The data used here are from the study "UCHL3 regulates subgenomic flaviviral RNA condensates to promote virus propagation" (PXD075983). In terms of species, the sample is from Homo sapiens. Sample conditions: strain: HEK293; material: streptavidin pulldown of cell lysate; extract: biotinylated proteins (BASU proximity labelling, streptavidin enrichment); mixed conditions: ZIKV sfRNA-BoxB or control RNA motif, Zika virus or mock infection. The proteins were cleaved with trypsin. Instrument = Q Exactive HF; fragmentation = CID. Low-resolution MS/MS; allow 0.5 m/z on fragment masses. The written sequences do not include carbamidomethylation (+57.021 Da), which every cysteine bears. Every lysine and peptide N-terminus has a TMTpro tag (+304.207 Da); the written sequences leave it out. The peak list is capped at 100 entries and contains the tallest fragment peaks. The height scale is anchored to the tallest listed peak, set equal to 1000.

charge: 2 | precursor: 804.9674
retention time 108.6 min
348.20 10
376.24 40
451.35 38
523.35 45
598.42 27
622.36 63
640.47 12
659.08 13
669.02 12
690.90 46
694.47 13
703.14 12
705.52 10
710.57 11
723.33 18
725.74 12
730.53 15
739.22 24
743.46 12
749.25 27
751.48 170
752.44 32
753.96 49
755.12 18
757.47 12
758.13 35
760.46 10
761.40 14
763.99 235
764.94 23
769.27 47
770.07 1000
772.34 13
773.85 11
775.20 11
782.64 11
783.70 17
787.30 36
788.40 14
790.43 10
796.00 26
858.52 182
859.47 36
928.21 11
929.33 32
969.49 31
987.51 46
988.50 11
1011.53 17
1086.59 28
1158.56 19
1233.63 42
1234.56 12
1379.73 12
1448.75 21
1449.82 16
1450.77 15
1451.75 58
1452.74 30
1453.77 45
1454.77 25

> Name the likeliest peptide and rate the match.
AFVEPYFK - 99%

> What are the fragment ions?
y1 +K (451.35) | y2 +F (598.42) | y3 +Y (761.40) | y4 +P (858.52) | y5 +E (987.51) | y6 +V (1086.59) | y7 +F (1233.63) | b1 +A (376.24) | b2 +F (523.35) | b3 +V (622.36) | b4 +E (751.48) | b6 +PY (1011.53) | y5-H2O (969.49) | parent-H2O 2+ (796.00) | b4 iso1 (752.44) | y4 iso1 (859.47) | y5 iso1 (988.50) | y7 iso1 (1234.56)

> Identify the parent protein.
DNA endonuclease RBBP8 (RBBP8, Q99708), residues 775 to 782.

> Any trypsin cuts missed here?
No, none.

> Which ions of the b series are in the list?
b1, b2, b3, b4 and b6.

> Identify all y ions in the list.
y1, y2, y3, y4, y5, y6 and y7.